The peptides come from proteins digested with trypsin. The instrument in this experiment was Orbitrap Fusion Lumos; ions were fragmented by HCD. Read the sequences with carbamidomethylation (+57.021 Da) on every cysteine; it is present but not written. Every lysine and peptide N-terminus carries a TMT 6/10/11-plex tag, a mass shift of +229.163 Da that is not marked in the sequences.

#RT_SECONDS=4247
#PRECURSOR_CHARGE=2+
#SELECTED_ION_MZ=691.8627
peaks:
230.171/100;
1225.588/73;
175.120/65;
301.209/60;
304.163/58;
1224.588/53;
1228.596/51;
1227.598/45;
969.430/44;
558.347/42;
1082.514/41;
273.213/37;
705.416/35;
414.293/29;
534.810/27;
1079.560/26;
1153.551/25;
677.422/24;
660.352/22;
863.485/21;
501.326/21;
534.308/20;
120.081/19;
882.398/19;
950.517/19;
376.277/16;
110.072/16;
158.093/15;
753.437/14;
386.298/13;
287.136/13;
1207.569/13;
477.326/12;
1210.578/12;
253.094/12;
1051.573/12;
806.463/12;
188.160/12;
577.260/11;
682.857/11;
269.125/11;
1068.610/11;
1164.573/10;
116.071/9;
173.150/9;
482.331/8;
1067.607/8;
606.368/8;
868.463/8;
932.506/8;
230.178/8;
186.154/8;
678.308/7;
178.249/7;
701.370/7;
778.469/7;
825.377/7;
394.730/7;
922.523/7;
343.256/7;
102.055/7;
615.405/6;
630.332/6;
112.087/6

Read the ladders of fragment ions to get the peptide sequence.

Given a precursor m/z of 691.8627 and a charge of 2+, the neutral mass equals 1381.711 Da.

y ions: C-terminus first, starting mass water plus a proton (19.018):
y1 175.120: +156.102 = R
y2 304.163: +129.043 = E
y? 577.260: +273.097 = possibly C(+57.02) + L/I, or S + W (order not shown)
y? 678.308: +101.048 = T
y? 825.377: +147.069 = F
y? 882.398: +57.021 = G
y? 969.430: +87.032 = S
y? 1082.514: +113.084 = L/I
Gap from the last y ion to MH+: 300.20 = A with the terminal +229.16

In the b series, reading runs from the N-terminus and begins at a proton (1.007):
b1 301.209: +300.202 = A with the terminal +229.16
b2 414.293: +113.084 = L/I
b3 501.326: +87.033 = S
b4 558.347: +57.021 = G
b5 705.416: +147.069 = F
b6 806.463: +101.047 = T
b7 863.485: +57.022 = G
b8 950.517: +87.032 = S
b9 1079.560: +129.043 = E
From the final b ion to the full peptide (MH+, water subtracted): 285.15 = possibly E + R, or V + W (order not shown)

ALSGFTGSEER matches; calculated mass 1381.704 Da. The mass differences alone cannot distinguish L from I.

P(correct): 0.99
Peak annotations:
175.120  y1
304.163  y2
577.260  y5
678.308  y6
825.377  y7
882.398  y8
969.430  y9
1082.514  y10
301.209  b1
414.293  b2
501.326  b3
558.347  b4
705.416  b5
806.463  b6
863.485  b7
950.517  b8
1079.560  b9
158.093  y1-NH3
287.136  y2-NH3
932.506  b8-H2O
273.213  a1
386.298  a2
677.422  a5
778.469  a6
922.523  a8
1051.573  a9
682.857  precursor-H2O++
102.055  immonium E
112.087  immonium R-NH3
120.081  immonium F
230.171  cleaved tag